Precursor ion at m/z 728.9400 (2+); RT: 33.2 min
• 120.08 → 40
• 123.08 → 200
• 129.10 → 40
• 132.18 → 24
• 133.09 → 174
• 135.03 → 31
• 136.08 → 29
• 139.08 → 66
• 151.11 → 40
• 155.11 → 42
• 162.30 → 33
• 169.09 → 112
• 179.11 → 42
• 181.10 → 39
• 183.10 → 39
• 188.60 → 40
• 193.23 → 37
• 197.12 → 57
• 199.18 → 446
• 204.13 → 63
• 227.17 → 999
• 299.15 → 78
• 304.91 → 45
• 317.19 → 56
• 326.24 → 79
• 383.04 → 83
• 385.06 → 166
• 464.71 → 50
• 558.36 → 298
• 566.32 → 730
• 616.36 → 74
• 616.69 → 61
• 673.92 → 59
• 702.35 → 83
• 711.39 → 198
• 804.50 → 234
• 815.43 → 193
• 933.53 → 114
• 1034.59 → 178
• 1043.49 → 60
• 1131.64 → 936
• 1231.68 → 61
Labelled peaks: 120.08: imm(F), 129.10: y1-H2O, 199.18: a2, 204.13: y2, 227.17: b2, 326.24: b3, 558.36: y6, 566.32: y11²⁺, 804.50: y8, 933.53: y9, 1034.59: y10, 1131.64: y11
Peptide call: ILVPTQ(deam)FVGAIIGK (prob. 65%) / LLVPTQ(deam)FVGAIIGK (prob. 30%)

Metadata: Taxon: Homo sapiens. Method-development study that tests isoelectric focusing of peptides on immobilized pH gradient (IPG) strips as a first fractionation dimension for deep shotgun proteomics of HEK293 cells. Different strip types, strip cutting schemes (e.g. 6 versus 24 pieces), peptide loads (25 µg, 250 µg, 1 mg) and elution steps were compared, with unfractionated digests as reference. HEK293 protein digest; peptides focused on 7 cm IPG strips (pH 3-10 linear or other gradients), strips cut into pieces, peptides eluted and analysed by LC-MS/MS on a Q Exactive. Recorded for this sample: run type: fraction series; strain: HEK293; material: cells; fraction: 18. The peptides result from digestion with trypsin. The experiment used HCD for fragmentation.